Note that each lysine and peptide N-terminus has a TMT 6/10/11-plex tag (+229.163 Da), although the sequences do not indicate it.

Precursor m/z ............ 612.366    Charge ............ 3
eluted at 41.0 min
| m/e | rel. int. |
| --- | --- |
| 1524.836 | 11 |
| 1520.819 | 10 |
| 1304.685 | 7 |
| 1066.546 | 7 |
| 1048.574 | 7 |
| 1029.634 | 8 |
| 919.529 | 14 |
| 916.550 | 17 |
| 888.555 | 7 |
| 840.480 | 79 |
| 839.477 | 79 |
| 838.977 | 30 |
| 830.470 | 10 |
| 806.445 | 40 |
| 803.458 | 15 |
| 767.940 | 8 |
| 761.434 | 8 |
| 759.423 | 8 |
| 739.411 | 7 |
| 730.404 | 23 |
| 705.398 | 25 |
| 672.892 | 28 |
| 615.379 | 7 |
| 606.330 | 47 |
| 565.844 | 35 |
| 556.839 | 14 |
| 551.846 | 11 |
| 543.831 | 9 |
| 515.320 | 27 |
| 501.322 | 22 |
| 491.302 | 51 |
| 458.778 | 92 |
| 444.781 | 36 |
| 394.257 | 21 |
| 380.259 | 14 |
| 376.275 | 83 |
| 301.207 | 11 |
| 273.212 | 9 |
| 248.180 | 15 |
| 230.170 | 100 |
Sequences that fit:
  AKEEITVDDK - 0.99
Theoretical neutral mass: 1834.0656 Da
Intensity explained: 65%
Cleavages seen: 8 of 9
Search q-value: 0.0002
Order not shown by the fragments: K2-E3
Assignments: 376.28 y1, 491.30 y2, 606.33 y3, 705.40 y4, 806.45 y5, 919.53 y6, 1048.57 y7, 767.94 y9++, 301.21 b1, 394.26 b3++, 916.55 b4, 458.78 b4++, 1029.63 b5, 515.32 b5++, 565.84 b6++, 615.38 b7++, 672.89 b8++, 730.40 b9++, 759.42 y9-NH3++, 556.84 b6-H2O++, 273.21 a1, 888.56 a4, 230.17 tag ion

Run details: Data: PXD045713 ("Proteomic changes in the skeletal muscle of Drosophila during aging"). Biological source: Drosophila melanogaster. The study asks how the skeletal muscle proteome of Drosophila changes with age, as part of work on the ubiquitin-conjugating enzyme UBE2D/eff in proteostasis. Thoraces from young (1-week) and old (8-week) male w1118 flies (5 biological replicates each) were TMT-labelled, pooled and fractionated, so every run holds all samples. enzyme=trypsin. The instrument in this experiment was Orbitrap Fusion; ions were fragmented by HCD.